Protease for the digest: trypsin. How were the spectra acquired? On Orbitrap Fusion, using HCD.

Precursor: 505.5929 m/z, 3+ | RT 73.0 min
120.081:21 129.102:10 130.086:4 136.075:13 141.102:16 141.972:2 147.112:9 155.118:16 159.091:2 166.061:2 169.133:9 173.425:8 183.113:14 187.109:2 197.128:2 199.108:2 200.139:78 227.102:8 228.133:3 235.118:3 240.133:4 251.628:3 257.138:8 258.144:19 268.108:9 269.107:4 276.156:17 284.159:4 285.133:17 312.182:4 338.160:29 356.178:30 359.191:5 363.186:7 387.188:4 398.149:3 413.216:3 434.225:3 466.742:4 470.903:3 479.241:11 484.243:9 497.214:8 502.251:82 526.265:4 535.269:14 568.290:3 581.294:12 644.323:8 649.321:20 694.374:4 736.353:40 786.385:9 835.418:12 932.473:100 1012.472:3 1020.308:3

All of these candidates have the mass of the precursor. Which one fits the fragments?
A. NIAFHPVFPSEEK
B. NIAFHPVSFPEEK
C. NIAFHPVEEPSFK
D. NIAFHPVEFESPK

B, which is NIAFHPVSFPEEK.

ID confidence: high
Fragment assignments:
Imm-F	120.081
y1-18	129.102
y1-17	130.086
y1	147.112
int(PV-28)	169.133
int(VS)	187.109
int(PV)	197.128
int(PE-28)	199.108
a2	200.139
int(PE)	227.102
b2	228.133
int(HP)	235.118
y4^2	251.628
int(FH-28)	257.138
y2-18	258.144
y2	276.156
int(PVS)	284.159
int(FH)	285.133
y3-18	387.188
y8^2	466.742
y4-18	484.243
y4	502.251
y9-18^2	526.265
y9^2	535.269
y11^2	644.323
y5	649.321
y6	736.353
y7	835.418
y8	932.473
Probable second peptide in the scan: HMEVC(cam)YIFASEK, 3+, precursor 505.23. Ions: b2 269.107, y3 363.186, b3 398.149, y4 434.225, b4 497.214, y5 581.294, y6 694.374